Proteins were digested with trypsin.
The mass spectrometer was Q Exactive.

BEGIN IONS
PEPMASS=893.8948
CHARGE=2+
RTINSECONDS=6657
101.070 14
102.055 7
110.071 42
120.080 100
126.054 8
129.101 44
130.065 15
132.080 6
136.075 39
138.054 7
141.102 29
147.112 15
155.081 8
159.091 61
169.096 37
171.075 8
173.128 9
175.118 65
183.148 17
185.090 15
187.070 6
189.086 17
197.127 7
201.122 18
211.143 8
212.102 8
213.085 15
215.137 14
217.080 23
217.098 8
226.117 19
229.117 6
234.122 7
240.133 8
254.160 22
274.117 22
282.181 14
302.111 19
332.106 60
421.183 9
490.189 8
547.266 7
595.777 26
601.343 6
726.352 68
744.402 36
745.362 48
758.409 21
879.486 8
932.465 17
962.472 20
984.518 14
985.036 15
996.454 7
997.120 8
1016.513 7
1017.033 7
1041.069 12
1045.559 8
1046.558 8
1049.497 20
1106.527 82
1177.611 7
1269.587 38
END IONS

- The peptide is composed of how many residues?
  Number of residues: 15.

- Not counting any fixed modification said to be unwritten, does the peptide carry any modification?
  None.

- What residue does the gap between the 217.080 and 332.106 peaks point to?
  The peaks are 115.026 apart, matching aspartate (D) with residue mass 115.027.

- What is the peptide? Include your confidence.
  SEDWYGSSMPLLMDR, 99%

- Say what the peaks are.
  102.06	E immonium
136.08	Y immonium
159.09	W immonium
175.12	y_1
189.09	a_2
217.08	b_2
332.11	b_3
421.18	y_3
744.40	y_6
962.47	y_8
1049.50	y_9
1106.53	y_10
1269.59	y_11

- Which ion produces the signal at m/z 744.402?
  The annotation at m/z 744.402 is y_6, which stands for the last 6 residues (PLLMDR), charge 1+.